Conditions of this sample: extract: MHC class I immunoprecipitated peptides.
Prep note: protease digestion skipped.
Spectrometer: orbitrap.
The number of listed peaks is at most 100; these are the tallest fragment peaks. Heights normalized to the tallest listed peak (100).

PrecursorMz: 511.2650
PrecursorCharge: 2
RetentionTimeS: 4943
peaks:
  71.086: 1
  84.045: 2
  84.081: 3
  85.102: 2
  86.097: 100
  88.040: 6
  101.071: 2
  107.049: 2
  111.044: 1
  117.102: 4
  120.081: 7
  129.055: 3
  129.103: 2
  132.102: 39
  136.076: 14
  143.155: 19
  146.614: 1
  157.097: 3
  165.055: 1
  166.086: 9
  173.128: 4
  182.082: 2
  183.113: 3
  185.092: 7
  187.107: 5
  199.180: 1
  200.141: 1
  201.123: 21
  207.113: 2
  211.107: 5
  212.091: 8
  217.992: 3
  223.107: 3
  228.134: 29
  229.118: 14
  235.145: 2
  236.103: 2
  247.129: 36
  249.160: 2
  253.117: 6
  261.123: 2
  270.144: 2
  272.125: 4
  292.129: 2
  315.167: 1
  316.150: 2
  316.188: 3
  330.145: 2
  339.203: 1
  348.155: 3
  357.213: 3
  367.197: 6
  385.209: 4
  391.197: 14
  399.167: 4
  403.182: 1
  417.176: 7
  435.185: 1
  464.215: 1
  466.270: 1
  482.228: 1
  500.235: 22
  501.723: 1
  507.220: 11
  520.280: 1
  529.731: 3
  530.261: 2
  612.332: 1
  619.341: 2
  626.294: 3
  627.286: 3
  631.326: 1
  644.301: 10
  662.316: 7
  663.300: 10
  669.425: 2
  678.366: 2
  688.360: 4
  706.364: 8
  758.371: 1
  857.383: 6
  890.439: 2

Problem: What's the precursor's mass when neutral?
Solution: The value is 1020.515 Da, the product of (m/z − 1.00728) and 2.

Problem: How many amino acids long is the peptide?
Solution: The peptide has 9 residues.

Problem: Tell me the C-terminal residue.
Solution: Leucine or isoleucine, written L/I.

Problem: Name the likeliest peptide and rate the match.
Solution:
- SPSLVQYDL	99%

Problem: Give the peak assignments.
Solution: 132.102 [y1], 247.129 [y2], 185.092 [b2], 272.125 [b3], 385.209 [b4], 612.332 [b6], 229.118 [y2-H2O], 367.197 [b4-H2O], 466.270 [b5-H2O], 758.371 [b7-NH3], 157.097 [a2], 357.213 [a4], 173.128 [internal-SL-CO], 183.113 [internal-SL-H2O], 200.141 [internal-VQ-CO], 201.123 [internal-SL], 228.134 [internal-VQ], 292.129 [internal-QY], 391.197 [internal-VQY], 84.045 [imm Q-NH3], 86.097 [imm L/I], 88.040 [imm D], 101.071 [imm Q], 136.076 [imm Y]